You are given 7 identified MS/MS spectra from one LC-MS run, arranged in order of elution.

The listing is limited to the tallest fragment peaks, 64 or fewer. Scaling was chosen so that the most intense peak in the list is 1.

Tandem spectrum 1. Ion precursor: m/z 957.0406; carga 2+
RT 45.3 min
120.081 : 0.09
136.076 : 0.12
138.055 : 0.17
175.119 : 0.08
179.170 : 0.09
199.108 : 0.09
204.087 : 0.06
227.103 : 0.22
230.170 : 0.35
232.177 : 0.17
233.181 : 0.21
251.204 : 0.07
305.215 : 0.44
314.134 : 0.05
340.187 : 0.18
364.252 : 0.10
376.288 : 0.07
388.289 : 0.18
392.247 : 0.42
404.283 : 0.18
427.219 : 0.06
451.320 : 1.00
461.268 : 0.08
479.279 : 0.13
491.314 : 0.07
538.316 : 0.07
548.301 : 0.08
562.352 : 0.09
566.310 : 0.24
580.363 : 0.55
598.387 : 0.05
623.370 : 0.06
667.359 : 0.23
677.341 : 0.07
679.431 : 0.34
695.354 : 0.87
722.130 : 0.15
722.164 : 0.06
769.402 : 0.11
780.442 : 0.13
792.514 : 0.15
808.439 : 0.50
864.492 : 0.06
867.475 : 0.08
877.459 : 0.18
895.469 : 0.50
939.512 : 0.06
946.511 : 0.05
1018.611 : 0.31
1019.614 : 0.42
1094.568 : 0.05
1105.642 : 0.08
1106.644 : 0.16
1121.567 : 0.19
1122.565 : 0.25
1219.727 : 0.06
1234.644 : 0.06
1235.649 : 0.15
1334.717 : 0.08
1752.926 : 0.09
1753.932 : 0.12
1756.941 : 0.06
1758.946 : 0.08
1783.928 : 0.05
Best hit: (+304.21)-SSSELSPEIVEK(+304.21) (prob. 0.99)
Peaks accounted for: {"451.320": "y1 +K(+304.21)", "580.363": "y2 +E", "679.431": "y3 +V", "792.514": "y4 +I", "1018.611": "y6 +PE", "1105.642": "y7 +S", "392.247": "b1 +(+304.21)-S", "479.279": "b2 +S", "566.310": "b3 +S", "695.354": "b4 +E", "808.439": "b5 +L", "895.469": "b6 +S", "1121.567": "b8 +PE", "1234.644": "b9 +I", "562.352": "y2-H2O", "461.268": "b2-H2O", "548.301": "b3-H2O", "677.341": "b4-H2O", "877.459": "b6-H2O", "364.252": "a1", "538.316": "a3", "667.359": "a4", "780.442": "a5", "867.475": "a6", "199.108": "int PE-CO", "227.103": "int PE", "314.134": "int SPE", "340.187": "int PEI", "427.219": "int ELSP", "305.215": "tag ion", "1122.565": "b8 isotope"}

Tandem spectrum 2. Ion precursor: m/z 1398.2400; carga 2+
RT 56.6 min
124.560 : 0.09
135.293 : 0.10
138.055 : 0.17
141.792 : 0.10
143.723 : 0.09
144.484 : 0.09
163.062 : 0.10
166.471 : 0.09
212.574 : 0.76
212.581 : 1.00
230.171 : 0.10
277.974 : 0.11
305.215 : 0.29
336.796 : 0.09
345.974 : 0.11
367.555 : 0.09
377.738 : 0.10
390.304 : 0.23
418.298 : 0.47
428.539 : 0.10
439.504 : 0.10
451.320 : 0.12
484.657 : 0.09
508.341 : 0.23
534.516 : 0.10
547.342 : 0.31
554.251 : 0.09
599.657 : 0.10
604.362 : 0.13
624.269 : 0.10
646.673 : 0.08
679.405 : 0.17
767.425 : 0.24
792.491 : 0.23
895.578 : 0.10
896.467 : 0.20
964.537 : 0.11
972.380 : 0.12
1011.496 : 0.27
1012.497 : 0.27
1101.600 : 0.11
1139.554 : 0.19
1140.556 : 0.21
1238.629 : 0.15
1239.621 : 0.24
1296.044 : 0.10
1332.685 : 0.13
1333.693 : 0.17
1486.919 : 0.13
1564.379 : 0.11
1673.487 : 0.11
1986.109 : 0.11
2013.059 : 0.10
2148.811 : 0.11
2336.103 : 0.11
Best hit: (+304.21)-IEGYEDQVLITEHGDLGNGK(+304.21) (prob. 0.99)
Peaks accounted for: {"451.320": "y1 +K(+304.21)", "508.341": "y2 +G", "679.405": "y4 +GN", "792.491": "y5 +L", "964.537": "y7 +GD", "1101.600": "y8 +H", "418.298": "b1 +(+304.21)-I", "547.342": "b2 +E", "604.362": "b3 +G", "767.425": "b4 +Y", "896.467": "b5 +E", "1011.496": "b6 +D", "1139.554": "b7 +Q", "1238.629": "b8 +V", "1333.693": "b9-H2O", "390.304": "a1", "305.215": "tag ion", "1012.497": "b6 isotope", "1140.556": "b7 isotope"}

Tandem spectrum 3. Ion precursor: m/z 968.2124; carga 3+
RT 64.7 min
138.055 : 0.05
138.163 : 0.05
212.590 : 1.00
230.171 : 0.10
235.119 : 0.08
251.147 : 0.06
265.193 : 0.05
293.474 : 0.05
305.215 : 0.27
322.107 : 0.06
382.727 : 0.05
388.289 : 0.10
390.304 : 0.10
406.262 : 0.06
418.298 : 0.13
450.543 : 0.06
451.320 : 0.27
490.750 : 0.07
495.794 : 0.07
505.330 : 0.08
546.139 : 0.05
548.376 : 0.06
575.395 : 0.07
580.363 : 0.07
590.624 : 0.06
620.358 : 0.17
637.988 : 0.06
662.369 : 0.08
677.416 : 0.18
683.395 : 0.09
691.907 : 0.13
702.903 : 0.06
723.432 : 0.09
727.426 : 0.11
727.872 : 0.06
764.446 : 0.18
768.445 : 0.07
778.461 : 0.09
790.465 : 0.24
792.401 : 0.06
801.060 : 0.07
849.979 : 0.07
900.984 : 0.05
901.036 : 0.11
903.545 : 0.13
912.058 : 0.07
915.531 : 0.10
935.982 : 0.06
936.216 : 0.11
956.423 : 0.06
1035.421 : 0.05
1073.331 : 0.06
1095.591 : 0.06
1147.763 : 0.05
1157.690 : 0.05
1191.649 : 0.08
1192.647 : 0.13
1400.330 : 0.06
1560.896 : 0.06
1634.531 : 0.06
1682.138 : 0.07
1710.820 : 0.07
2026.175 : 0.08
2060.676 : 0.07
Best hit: (+304.21)-TVDLGLSSNIAVVHPSLGDSANK(+304.21) (prob. 0.90)
Peaks accounted for: {"451.320": "y1 +K(+304.21)", "723.432": "y4 +SAN", "1095.591": "y8", "1192.647": "y9 +P", "406.262": "b1 +(+304.21)-T", "505.330": "b2 +V", "620.358": "b3 +D", "790.465": "b5 +LG", "903.545": "b6 +L", "1191.649": "b9 +SSN", "305.215": "tag ion"}

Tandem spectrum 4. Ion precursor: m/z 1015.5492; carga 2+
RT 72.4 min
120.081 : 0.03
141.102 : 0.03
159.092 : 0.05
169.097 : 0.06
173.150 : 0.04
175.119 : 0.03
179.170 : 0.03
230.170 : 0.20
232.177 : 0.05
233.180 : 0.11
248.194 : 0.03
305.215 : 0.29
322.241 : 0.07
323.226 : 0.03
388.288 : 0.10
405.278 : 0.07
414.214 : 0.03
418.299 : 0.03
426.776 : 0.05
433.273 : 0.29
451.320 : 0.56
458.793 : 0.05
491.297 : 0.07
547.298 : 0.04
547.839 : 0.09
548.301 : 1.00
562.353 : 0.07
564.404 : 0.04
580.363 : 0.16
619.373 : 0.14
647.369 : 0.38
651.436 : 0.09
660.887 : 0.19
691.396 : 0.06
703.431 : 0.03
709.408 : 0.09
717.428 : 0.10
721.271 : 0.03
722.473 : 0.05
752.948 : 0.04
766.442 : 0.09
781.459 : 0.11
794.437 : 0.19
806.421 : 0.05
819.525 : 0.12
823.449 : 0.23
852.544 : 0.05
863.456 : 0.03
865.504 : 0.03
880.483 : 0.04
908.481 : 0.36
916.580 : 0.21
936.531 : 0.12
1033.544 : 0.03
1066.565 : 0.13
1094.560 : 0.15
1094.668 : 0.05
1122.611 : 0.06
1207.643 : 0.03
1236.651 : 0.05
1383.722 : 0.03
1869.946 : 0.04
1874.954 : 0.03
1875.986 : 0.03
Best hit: (+304.21)-QDVFNWLNEEK(+304.21) (prob. 0.99)
Peaks accounted for: {"451.320": "y1 +K(+304.21)", "580.363": "y2 +E", "709.408": "y3 +E", "823.449": "y4 +N", "936.531": "y5 +L", "1122.611": "y6 +W", "1236.651": "y7 +N", "1383.722": "y8 +F", "433.273": "b1 +(+304.21)-Q", "548.301": "b2 +D", "647.369": "b3 +V", "794.437": "b4 +F", "908.481": "b5 +N", "1094.560": "b6 +W", "1207.643": "b7 +L", "562.353": "y2-H2O", "691.396": "y3-H2O", "806.421": "y4-NH3", "405.278": "a1", "619.373": "a3", "766.442": "a4", "880.483": "a5", "1066.565": "a6", "414.214": "int NWL", "120.081": "Imm-F", "159.092": "Imm-W", "305.215": "tag ion"}

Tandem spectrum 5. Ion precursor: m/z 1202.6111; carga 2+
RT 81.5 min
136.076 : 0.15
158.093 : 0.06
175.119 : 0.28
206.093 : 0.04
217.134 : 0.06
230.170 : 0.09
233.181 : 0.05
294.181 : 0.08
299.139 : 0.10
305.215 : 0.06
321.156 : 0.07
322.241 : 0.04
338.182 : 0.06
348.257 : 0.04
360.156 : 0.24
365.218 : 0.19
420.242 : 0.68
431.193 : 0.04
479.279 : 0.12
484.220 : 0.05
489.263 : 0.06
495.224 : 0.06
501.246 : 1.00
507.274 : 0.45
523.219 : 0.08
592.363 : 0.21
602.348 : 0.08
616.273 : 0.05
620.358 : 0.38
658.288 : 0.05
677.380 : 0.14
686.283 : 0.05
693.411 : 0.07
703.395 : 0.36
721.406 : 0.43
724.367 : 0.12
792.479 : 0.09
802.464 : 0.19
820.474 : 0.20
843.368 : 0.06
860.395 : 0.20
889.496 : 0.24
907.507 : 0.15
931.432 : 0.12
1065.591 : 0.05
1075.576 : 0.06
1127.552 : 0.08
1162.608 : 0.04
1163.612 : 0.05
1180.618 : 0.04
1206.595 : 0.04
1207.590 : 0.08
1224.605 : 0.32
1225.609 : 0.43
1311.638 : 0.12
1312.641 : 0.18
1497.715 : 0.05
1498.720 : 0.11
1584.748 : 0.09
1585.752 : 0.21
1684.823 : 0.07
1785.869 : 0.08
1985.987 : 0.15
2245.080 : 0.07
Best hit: (+304.21)-DSLTVSWSPPVAPFDYYR (prob. 0.99)
Peaks accounted for: {"175.119": "y1 +R", "338.182": "y2 +Y", "501.246": "y3 +Y", "616.273": "y4 +D", "860.395": "y6 +PF", "931.432": "y7 +A", "1127.552": "y9 +PV", "1224.605": "y10 +P", "1311.638": "y11 +S", "1497.715": "y12 +W", "1584.748": "y13 +S", "420.242": "b1 +(+304.21)-D", "507.274": "b2 +S", "620.358": "b3 +L", "721.406": "b4 +T", "820.474": "b5 +V", "907.507": "b6 +S", "1180.618": "b8 +WS", "158.093": "y1-NH3", "321.156": "y2-NH3", "484.220": "y3-NH3", "843.368": "y6-NH3", "1206.595": "y10-H2O", "1207.590": "y10-NH3", "489.263": "b2-H2O", "602.348": "b3-H2O", "703.395": "b4-H2O", "802.464": "b5-H2O", "889.496": "b6-H2O", "1075.576": "b7-H2O", "1162.608": "b8-H2O", "479.279": "a2", "592.363": "a3", "693.411": "a4", "792.479": "a5", "294.181": "int PPV", "360.156": "int PFD", "365.218": "int PPVA", "431.193": "int APFD", "523.219": "int PFDY", "686.283": "int PFDYY", "136.076": "Imm-Y", "305.215": "tag ion", "1163.612": "b8-H2O isotope", "1225.609": "y10 isotope", "1312.641": "y11 isotope"}

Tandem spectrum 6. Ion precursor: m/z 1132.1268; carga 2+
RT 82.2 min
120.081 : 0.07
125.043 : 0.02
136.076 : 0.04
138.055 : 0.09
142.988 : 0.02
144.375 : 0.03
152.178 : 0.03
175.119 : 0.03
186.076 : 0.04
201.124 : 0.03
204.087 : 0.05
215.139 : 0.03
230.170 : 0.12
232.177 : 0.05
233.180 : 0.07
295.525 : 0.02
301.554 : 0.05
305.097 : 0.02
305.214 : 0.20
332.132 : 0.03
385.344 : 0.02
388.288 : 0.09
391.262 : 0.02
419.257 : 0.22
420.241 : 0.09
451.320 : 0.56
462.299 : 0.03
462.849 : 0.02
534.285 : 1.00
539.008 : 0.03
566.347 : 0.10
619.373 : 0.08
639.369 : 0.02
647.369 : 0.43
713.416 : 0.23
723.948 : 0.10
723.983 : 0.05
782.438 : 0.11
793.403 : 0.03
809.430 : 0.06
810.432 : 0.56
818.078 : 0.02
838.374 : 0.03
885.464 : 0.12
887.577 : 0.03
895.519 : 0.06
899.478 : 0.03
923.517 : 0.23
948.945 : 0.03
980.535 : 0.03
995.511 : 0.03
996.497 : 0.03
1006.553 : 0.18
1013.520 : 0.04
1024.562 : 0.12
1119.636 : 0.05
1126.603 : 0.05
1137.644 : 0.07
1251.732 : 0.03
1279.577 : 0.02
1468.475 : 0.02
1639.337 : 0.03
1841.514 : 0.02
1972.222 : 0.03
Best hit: (+304.21)-NDIYITLLQGDFDK(+304.21) (prob. 0.99)
Peaks accounted for: {"451.320": "y1 +K(+304.21)", "566.347": "y2 +D", "713.416": "y3 +F", "885.464": "y5 +GD", "1013.520": "y6 +Q", "1126.603": "y7 +L", "419.257": "b1 +(+304.21)-N", "534.285": "b2 +D", "647.369": "b3 +I", "810.432": "b4 +Y", "923.517": "b5 +I", "1024.562": "b6 +T", "1137.644": "b7 +L", "995.511": "y6-H2O", "996.497": "y6-NH3", "793.403": "b4-NH3", "1006.553": "b6-H2O", "1119.636": "b7-H2O", "391.262": "a1", "619.373": "a3", "782.438": "a4", "895.519": "a5", "215.139": "int IT", "120.081": "Imm-F", "136.076": "Imm-Y", "305.214": "tag ion"}

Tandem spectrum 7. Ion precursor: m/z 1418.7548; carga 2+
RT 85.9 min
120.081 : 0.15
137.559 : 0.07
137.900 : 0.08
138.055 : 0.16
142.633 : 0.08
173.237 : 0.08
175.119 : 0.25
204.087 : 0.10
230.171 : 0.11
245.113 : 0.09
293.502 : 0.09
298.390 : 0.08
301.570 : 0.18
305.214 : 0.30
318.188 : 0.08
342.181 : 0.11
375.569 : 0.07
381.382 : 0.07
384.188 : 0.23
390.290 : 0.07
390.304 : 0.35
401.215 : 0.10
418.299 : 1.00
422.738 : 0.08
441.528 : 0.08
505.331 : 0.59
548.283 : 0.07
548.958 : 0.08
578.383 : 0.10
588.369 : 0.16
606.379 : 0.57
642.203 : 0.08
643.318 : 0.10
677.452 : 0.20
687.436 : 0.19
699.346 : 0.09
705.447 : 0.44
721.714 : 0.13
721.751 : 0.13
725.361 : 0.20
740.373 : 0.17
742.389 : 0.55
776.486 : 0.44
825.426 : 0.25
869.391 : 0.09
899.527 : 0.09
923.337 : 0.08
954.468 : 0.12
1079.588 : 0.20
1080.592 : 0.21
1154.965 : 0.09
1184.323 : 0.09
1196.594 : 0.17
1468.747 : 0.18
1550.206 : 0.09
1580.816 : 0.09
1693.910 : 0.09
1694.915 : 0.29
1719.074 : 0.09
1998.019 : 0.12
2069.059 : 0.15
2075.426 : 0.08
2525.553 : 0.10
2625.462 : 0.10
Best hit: (+304.21)-LSTVASTDILATVLEEM(+15.99)PPFPER (prob. 0.90)
Peaks accounted for: {"175.119": "y1 +R", "401.215": "y3 +PE", "548.283": "y4 +F", "742.389": "y6 +PP", "418.299": "b1 +(+304.21)-L", "505.331": "b2 +S", "606.379": "b3 +T", "705.447": "b4 +V", "776.486": "b5 +A", "1079.588": "b8 +STD", "384.188": "y3-NH3", "725.361": "y6-NH3", "825.426": "y7-CH4SO", "954.468": "y8-CH4SO", "1196.594": "y10-CH4SO", "1693.910": "y15-CH4SO", "588.369": "b3-H2O", "687.436": "b4-H2O", "390.304": "a1", "578.383": "a3", "677.452": "a4", "342.181": "int PPF", "120.081": "Imm-F", "305.214": "tag ion", "1080.592": "b8 isotope"}

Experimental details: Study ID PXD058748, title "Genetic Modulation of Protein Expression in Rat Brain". Organism: Rattus norvegicus. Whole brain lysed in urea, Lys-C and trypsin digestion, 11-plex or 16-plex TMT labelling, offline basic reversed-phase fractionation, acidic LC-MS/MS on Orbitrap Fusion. Sample conditions: material: whole brain. Proteins were subjected to digestion with trypsin. Mass spectrometer: Orbitrap Fusion. Fragmentation method: HCD.